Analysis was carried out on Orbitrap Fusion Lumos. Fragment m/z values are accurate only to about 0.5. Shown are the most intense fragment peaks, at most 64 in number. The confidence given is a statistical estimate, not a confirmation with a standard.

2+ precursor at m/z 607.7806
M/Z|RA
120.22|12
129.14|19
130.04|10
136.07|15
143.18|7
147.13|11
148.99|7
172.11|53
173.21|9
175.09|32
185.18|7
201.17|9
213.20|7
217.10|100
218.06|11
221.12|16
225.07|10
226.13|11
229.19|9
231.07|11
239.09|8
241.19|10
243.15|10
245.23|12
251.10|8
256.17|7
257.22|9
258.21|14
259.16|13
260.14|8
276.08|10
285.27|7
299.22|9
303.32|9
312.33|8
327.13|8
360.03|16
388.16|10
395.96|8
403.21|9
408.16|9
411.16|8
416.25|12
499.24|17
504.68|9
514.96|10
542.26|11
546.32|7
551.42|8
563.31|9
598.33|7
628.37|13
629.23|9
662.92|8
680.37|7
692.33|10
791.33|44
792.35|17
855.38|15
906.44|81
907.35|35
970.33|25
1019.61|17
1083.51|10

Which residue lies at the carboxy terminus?
R = arginine.

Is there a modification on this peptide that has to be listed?
Yes, oxidation on M6.

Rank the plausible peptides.
MLDYEM[+15.9949]LQR (firm)

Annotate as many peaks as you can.
m/z 136.07: Imm-Y
m/z 175.09: y1
m/z 217.10: a2
m/z 245.23: b2
m/z 285.27: y2-H2O
m/z 360.03: b3
m/z 416.25: y3
m/z 542.26: y8 2+
m/z 546.32: y4-NH3
m/z 563.31: y4
m/z 692.33: y5
m/z 855.38: y6
m/z 970.33: y7
m/z 1083.51: y8

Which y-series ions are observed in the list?
y1, y3, y4, y5, y6, y7 and y8.

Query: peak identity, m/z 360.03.
mz=360.03; ion=b3; description=the first 3 residues (MLD), charge 1+

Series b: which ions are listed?
b2 and b3.

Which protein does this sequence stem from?
CAP-Gly domain-containing linker protein 2 (Clip2, Q9Z0H8), residues 764 to 772.